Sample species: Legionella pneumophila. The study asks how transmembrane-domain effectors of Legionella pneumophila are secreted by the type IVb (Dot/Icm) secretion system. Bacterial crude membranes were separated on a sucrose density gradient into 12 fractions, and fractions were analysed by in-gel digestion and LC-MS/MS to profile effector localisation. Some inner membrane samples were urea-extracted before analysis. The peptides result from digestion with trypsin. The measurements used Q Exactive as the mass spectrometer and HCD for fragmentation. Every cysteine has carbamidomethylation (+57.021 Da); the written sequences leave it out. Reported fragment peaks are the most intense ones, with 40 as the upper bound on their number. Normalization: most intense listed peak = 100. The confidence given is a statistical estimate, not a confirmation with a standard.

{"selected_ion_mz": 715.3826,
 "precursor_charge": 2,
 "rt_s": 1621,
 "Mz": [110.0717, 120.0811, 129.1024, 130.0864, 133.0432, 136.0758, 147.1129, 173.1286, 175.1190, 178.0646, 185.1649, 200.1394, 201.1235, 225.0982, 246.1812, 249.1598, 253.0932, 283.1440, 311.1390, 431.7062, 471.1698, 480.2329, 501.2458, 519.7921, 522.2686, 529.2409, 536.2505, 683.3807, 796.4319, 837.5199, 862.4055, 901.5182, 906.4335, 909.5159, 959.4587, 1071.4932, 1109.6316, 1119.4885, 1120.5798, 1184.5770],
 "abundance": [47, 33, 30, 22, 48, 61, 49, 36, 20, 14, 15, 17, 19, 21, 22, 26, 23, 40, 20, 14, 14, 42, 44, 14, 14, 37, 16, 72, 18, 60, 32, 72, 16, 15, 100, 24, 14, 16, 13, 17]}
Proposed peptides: {"YLDHPQLGM[Oxidation]LVK": "75%"}
Fragment matches: imm H = 110.0717; y(1)-H2O = 129.1024; y(1)-NH3 = 130.0864; imm Y = 136.0758; y(1) = 147.1129; y(2) = 246.1812; a(2) = 249.1598; a(4) = 501.2458; y(9)++ = 519.7921; b(4) = 529.2409; b(9)++ = 536.2505; precursor-CH4SO++ = 683.3807; y(8)-CH4SO = 837.5199; y(8) = 901.5182; b(9) = 1071.4932; b(10)-CH4SO = 1120.5798; b(10) = 1184.5770